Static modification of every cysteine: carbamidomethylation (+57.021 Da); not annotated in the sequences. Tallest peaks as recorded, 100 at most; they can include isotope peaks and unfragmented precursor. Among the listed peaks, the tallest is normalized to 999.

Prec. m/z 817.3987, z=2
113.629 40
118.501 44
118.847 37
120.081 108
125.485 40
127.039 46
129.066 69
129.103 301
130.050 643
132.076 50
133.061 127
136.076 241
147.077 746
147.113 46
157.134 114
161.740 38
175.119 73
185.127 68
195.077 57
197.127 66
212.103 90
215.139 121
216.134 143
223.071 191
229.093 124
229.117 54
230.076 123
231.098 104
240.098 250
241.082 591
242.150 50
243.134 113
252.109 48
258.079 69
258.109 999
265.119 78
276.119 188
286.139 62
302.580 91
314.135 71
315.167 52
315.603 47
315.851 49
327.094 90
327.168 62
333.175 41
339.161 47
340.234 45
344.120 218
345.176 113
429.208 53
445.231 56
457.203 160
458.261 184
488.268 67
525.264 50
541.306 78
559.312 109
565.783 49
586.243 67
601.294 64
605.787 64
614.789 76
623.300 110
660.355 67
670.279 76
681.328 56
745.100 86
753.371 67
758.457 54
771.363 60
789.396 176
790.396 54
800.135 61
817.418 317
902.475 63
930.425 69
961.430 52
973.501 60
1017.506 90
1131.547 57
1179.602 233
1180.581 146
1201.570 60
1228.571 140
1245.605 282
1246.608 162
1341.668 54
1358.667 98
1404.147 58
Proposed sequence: SKELTTEIDNNIEQ (99%)
Calculated mass: 1632.7843 Da | Matched intensity: 53% | Protein: Keratin, type I cytoskeletal 10 (KRT10, P13645) | Species: Homo sapiens | Cleavage: one end was not made by the enzyme
Ion assignments:
m/z 129.066: y1-H2O
m/z 130.050: y1-NH3
m/z 147.077: y1
m/z 197.127: internal-LT-H2O
m/z 215.139: internal-LT
m/z 216.134: b2
m/z 229.093: internal-NN
m/z 229.117: internal-ID
m/z 230.076: internal-DN
m/z 231.098: internal-TE
m/z 243.134: internal-EL
m/z 258.109: y2-H2O
m/z 276.119: y2
m/z 327.168: b3-H2O
m/z 344.120: internal-DNN
m/z 345.176: b3
m/z 445.231: internal-ELTT
m/z 457.203: internal-IDNN
m/z 458.261: b4
m/z 541.306: b5-H2O
m/z 559.312: b5
m/z 614.789: b11-NH3++
m/z 623.300: b11++
m/z 660.355: b6
m/z 789.396: b7
m/z 790.396: b7 M+1
m/z 902.475: b8
m/z 1017.506: b9
m/z 1131.547: b10
m/z 1228.571: b11-NH3
m/z 1245.605: b11
m/z 1246.608: b11 M+1
m/z 1341.668: b12-NH3
m/z 1358.667: b12

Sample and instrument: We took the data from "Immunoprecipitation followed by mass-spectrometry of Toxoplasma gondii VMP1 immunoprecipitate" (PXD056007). The sample derives from Toxoplasma gondii RH. Sample details: strain: RH TIR1; material: tachyzoites grown in human foreskin fibroblasts; genotype: parental (RHTIR1); treatment: no auxin (IAA); time: 48 h post-infection; extract: anti-HA immunoprecipitate. Digestion enzyme: trypsin. Setup: Q Exactive HF, HCD.